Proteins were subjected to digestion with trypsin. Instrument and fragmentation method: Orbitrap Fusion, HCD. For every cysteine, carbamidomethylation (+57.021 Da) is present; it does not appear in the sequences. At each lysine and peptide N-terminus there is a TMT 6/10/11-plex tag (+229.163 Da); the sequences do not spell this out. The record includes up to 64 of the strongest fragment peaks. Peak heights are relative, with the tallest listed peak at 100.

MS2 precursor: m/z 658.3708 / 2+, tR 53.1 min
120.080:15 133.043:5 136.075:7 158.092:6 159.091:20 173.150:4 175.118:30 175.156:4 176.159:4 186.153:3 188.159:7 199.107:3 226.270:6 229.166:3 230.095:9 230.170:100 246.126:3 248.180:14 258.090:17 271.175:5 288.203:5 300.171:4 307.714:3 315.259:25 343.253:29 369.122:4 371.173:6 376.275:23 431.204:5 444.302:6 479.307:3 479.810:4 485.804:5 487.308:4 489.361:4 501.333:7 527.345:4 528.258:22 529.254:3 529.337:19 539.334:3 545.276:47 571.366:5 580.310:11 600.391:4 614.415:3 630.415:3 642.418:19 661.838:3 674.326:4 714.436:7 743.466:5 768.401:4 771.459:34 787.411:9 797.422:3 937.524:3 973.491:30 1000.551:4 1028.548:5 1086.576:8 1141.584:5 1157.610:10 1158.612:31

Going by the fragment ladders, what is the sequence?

The precursor at m/z 658.3708 with charge 2+ has a neutral mass of 1314.727 Da.

The y series goes from the C-terminus, and its starting value is water plus a proton (19.018):
y1 175.118: +156.100 = R
y2 288.203: +113.085 = L/I
y(n) 674.326: +386.123 = residues left unassigned
y(n) 787.411: +113.085 = L/I
y(n) 973.491: +186.080 = W
From the end of the y ladder to the whole peptide (MH+): 342.24 = L/I with the terminal +229.16

The b ions, taken from the N-terminus, build up from a proton (1.007):
b1 343.253: +342.246 = L/I with the terminal +229.16
b2 529.337: +186.084 = W
b3 642.418: +113.081 = L/I
b4 771.459: +129.041 = E
b6 1028.548: +257.089 = a gap that fits C(+57.02) + P, or E + Q (order open)
From the last b ion up to MH+ less water: 269.18 = a gap that fits L/I + R (order open)

Putting the steps together: LWLE<257.089>LR. This is not a full sequence. L = Leu or Ile.

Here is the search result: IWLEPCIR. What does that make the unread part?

257.089 Da is PC[Carbamidomethyl], whose residues add up to 257.083.
Peptide mass: 1314.732 Da (calculated).

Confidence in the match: secure
Marked peaks: 175.118 is y1, 288.203 is y2, 674.326 is y5, 787.411 is y6, 973.491 is y7, 343.253 is b1, 529.337 is b2, 642.418 is b3, 771.459 is b4, 1028.548 is b6, 158.092 is y1-NH3, 271.175 is y2-NH3, 431.204 is y3-NH3, 528.258 is y4-NH3, 315.259 is a1, 501.333 is a2, 743.466 is a4, 1000.551 is a6, 230.095 is internal PC-CO, 258.090 is internal PC, 300.171 is internal WL, 371.173 is internal PCI, 133.043 is imm. C(cam), 159.091 is imm. W, 230.170 is intact tag